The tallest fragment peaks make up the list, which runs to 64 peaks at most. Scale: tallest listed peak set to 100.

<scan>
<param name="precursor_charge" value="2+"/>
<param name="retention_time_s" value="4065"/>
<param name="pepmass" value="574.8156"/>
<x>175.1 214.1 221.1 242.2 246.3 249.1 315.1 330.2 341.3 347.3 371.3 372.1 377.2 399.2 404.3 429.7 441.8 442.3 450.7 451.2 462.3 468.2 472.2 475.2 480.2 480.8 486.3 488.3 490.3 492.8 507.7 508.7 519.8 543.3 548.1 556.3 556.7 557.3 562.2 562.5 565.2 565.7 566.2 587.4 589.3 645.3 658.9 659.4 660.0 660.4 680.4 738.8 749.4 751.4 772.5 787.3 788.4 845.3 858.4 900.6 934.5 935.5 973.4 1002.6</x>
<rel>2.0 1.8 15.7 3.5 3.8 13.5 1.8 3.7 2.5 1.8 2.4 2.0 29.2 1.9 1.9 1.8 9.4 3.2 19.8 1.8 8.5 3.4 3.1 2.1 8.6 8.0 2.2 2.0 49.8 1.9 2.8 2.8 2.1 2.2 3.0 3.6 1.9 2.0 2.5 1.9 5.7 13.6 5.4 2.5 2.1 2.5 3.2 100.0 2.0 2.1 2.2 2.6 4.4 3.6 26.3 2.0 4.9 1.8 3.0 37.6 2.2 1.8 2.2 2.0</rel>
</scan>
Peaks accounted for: {"246.3": "y2", "347.3": "y3", "404.3": "y4", "659.4": "y7", "772.5": "y8", "900.6": "y9", "450.7": "y9++", "249.1": "b2", "377.2": "b3", "490.3": "b4", "587.4": "b5", "1002.6": "b10", "441.8": "y9-H2O++", "221.1": "a2", "462.3": "a4", "565.7": "parent-H2O++"}
ID: TFQIPSAGTVK
ID confidence: 0.99
Modifications: none; Formula: C52H85N13O16; Mass error: -6.2 ppm; Explained intensity: 71%; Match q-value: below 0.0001; From protein: Isocitrate dehydrogenase (NADP(+)) (AB1Y20_004663, A0AB34IZW7); Position in protein: 439-449

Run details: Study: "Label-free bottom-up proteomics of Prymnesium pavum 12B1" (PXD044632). Organism(s): Prymnesium parvum. Recorded for this sample: strain: 12B1; material: lyophilized cell pellet; extract: tryptic peptides (urea/SDS lysate). Proteins were digested with trypsin. Fragmentation by CID; spectra measured on Orbitrap Fusion. The fragment scans are low resolution (about ±0.5 m/z).